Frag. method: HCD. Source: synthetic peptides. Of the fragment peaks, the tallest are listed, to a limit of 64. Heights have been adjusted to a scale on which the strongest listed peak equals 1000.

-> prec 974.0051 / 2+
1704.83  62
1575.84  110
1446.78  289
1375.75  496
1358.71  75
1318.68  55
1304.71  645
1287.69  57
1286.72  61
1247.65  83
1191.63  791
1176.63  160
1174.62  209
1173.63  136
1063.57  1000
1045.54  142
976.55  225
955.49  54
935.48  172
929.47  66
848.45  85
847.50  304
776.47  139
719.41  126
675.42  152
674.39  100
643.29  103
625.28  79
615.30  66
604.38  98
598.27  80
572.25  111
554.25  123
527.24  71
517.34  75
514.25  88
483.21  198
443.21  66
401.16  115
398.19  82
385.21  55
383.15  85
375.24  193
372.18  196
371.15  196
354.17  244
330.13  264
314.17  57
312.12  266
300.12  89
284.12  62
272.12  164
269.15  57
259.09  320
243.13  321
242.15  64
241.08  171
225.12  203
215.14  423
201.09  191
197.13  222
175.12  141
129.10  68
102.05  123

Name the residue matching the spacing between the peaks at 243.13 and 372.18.
Gap of 129.05 observed, consistent with residue mass 129.04 for glutamate (E).

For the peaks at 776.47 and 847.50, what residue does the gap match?
That is a gap of 71.03, so it matches alanine (A) (residue mass 71.04).

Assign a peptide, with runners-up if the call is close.
ELEEAALQSEATASTLRK [almost certain, 99%]

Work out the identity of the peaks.
a1 at 102.05, y1-H2O at 129.10, int(EA) at 201.09, a2 at 215.14, b2-H2O at 225.12, int(EE-H2O) at 241.08, int(LQ) at 242.15, b2 at 243.13, int(EE) at 259.09, int(EAA) at 272.12, int(EEA-H2O) at 312.12, int(EEA) at 330.13, b3-H2O at 354.17, b3 at 372.18, int(EAAL) at 385.21, int(EEAA) at 401.16, int(LEEA) at 443.21, b4-H2O at 483.21, y4 at 517.34, b5-H2O at 554.25, b5 at 572.25, y5 at 604.38, a6 at 615.30, b6-H2O at 625.28, b6 at 643.29, y6 at 675.42, y7 at 776.47, y8 at 847.50, y9 at 976.55, y10 at 1063.57, y11-H2O at 1173.63, y11-NH3 at 1174.62, y11 at 1191.63, y12-H2O at 1286.72, y12-NH3 at 1287.69, y12 at 1304.71, y13-NH3 at 1358.71, y13 at 1375.75, y14 at 1446.78, y15 at 1575.84

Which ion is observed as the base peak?
Assignment for m/z 1063.57: y10, i.e. the last 10 residues (SEATASTLRK), charge 1+.

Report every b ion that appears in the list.
b2, b3, b5 and b6.

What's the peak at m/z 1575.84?
The ion observed at m/z 1575.84 is y15. It represents the last 15 residues (EAALQSEATASTLRK), charge 1+.

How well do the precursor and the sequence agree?
The error is 0.0 ppm relative to the theoretical m/z of 974.0051.